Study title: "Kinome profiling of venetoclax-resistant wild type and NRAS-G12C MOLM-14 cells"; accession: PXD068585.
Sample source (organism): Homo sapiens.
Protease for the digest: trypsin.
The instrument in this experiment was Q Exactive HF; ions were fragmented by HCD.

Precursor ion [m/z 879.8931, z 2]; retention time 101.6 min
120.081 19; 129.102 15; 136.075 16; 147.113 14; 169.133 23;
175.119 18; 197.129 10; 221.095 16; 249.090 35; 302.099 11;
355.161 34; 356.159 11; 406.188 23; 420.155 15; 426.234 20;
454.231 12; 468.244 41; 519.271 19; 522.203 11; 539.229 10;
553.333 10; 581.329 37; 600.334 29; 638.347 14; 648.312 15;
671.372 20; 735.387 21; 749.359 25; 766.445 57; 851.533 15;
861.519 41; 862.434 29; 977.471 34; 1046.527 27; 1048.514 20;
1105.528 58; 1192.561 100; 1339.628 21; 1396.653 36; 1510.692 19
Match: M[Oxidation]TNGFSGADLTEICQR, probability 99%
Elemental formula: C71H115N21O27S2
Monoisotopic mass: 1757.7713 Da
Precursor error: +0.2 ppm
Share of listed intensity explained: 48%
Cleavages seen: 12 of 15
From protein: Transitional endoplasmic reticulum ATPase (VCP, P55072)
Measured neutral mass: 1757.772 Da
Stretches of unproven order: M1-T2, D9-L10, C14-Q15
Fragment assignments: 120.081 -> imm(F), 175.119 -> y1, 221.095 -> a2, 249.090 -> b2, 356.159 -> b4-CH4SO, 406.188 -> y3, 420.155 -> b4, 519.271 -> y4, 648.312 -> y5, 749.359 -> y6, 977.471 -> y8, 1048.514 -> y9, 1105.528 -> y10, 1192.561 -> y11, 1339.628 -> y12, 1396.653 -> y13, 1510.692 -> y14